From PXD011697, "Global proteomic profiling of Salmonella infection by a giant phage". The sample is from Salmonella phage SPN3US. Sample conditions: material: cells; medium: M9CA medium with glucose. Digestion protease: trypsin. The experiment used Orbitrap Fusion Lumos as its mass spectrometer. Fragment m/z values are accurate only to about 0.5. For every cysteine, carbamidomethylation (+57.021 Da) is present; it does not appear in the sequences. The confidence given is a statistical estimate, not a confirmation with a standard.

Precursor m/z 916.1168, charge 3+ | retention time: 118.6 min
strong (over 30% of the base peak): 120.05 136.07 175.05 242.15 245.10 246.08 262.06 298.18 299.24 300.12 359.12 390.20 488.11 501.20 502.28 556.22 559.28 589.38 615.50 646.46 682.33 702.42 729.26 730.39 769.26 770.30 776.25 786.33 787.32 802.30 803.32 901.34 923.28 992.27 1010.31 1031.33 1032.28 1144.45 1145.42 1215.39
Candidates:
1) NMITGAAQM(+15.99)DGAILVVAATDGPMPQTR picked at isotope +1 [0.75]
Fragment matches: 175.05 (y1) | 501.20 (y4) | 729.26 (y6) | 786.33 (y7) | 901.34 (y8) | 1144.45 (y11) | 246.08 (b2) | 359.12 (b3) | 702.42 (b14++) | 923.28 (b19++) | 1031.33 (b10-H2O) | 769.26 (b8-H2O or y7-NH3) | 1032.28 (b10-H2O isotope) | 1145.42 (y11 isotope)